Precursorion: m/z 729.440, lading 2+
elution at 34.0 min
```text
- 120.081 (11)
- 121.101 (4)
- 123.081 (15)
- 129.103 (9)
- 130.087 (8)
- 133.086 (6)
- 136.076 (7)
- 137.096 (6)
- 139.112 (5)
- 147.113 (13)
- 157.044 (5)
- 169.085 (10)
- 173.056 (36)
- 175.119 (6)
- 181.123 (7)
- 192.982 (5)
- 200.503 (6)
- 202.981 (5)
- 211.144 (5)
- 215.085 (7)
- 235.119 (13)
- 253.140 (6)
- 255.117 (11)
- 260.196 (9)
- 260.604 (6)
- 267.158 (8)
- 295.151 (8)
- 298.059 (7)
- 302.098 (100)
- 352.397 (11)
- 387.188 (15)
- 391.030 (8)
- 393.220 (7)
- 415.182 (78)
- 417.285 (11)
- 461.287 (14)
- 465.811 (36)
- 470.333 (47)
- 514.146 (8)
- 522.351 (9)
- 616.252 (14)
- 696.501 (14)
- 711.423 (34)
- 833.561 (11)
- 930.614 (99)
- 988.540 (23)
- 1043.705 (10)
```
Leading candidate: [Carbamyl]-EELLPHLLPLLK (99%)
Modifications: carbamylation on the N-terminus; Molecular formula: C69H116N16O18; Explained intensity: 71%; From protein: Transportin-2 (TNPO2, O14787); Species: Homo sapiens; Precursor neutral mass: 1456.865 Da; Residues whose order the peaks leave open: P9-L10
Marked peaks:
mz,ion
147.11,y1+
260.20,y2+
470.33,y4+
696.50,y6+
833.56,y7+
417.29,y7++
930.61,y8+
465.81,y8++
1043.71,y9+
522.35,y9++
173.06,b1+
302.10,b2+
415.18,b3+
988.54,b8+
129.10,y1-H2O+
130.09,y1-NH3+
387.19,a3+
211.14,internal LP
235.12,internal PH
461.29,internal LLPH

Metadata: Sample organism: Homo sapiens. Recorded for this sample: run type: fraction series; strain: HEK293; material: cells; fraction: 09. Digestion protease: trypsin. Fragmentation was done with HCD.